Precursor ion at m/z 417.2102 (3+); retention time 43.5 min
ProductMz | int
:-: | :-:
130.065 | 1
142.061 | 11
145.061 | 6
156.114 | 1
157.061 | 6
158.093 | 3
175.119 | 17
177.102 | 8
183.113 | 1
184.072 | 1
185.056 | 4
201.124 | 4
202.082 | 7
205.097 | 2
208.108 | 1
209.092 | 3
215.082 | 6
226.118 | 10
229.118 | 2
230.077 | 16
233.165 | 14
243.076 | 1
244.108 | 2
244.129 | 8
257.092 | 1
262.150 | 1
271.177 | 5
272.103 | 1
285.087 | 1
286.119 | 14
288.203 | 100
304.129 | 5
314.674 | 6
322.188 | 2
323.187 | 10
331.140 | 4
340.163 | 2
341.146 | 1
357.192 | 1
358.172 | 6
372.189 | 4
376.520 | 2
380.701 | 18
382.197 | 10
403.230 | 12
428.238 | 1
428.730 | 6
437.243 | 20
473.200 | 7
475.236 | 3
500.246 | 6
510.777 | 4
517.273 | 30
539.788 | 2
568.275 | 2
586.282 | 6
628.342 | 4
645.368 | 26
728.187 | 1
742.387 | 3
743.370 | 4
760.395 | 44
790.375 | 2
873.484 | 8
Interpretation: DNFAQDLGTLR
How sure: high, 85%
Bonds covered: 4 of 10; Protein: Glial fibrillary acidic protein (Gfap, P03995); Location: 139-149; Taxon: Mus musculus; Measured neutral mass: 1248.609 Da; Order taken from the database: D1-N2, A4-T9
Interpreted peaks:
158.093 → y1-NH3
175.119 → y1
202.082 → a2
230.077 → b2
271.177 → y2-NH3
288.203 → y2
428.238 → y8-H2O++
428.730 → y8-NH3++
437.243 → y8++
510.777 → y9++
873.484 → y8

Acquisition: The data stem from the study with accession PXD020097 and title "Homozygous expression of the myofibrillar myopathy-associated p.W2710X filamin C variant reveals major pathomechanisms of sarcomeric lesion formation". The material is from Mus musculus. Recorded for this sample: material: soleus muscle fiber sarcoplasm, laser-microdissected; extract: tryptic digest. Digestion: trypsin. Measurements were performed with Q Exactive as the instrument.